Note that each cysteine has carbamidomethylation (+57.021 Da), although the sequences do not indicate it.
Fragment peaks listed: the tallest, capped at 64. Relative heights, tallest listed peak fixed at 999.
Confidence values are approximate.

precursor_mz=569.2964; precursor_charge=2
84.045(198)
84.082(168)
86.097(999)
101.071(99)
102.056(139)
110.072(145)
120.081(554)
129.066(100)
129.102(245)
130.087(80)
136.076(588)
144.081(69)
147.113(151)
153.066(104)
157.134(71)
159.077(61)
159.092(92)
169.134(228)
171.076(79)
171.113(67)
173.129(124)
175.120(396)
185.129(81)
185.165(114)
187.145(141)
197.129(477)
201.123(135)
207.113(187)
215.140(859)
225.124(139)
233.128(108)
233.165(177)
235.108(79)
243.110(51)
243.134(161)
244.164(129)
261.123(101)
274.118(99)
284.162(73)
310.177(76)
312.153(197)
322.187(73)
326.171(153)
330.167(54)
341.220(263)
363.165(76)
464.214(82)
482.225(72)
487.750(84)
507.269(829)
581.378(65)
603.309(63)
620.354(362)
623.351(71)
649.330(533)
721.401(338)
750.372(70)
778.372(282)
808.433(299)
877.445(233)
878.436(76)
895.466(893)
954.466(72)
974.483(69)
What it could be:
1. ELSSTIGQFR (0.99)
Error: -3.8 ppm | Protein: RING-type E3 ubiquitin transferase (SMACR_07521, A0A8S8ZZC9) | Residues: 539-548 | Neutral mass: 1136.578 Da
Fragment ions:
ion	m/z
y1	175.120
y2	322.187
y4	507.269
y5	620.354
y6	721.401
y7	808.433
y8	895.466
b2	243.134
b3	330.167
y8-NH3	878.436
b2-H2O	225.124
b3-H2O	312.153
a1	102.056
a2	215.140
int. IG	171.113
int. LS-CO	173.129
int. LS	201.123
Imm-E-H2O	84.045
Imm-L/I	86.097
Imm-Q	101.071
Imm-F	120.081

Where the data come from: Sample source (organism): Sordaria macrospora. The peptides come from proteins digested with trypsin. Analysis was carried out on Q Exactive HF. The software merged each recognised isotope cluster into one peak at charge 1.